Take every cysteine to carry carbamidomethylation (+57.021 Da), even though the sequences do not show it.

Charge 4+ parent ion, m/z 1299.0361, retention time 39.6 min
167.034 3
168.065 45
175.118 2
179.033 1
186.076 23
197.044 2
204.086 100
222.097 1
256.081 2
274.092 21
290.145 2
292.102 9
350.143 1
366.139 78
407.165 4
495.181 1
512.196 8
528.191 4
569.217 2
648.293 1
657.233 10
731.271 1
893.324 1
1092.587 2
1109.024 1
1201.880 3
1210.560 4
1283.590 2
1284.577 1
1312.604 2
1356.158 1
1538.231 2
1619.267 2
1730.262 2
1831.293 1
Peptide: none found
Neutral mass: 5192.115 Da

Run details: Proteins digested either in solution (ISD) or by protein aggregation capture (PAC); optional plasma pretreatments coded SMSC and RPR; LC-MS/MS proteomics. Digestion enzyme: trypsin. Fragmentation method: HCD.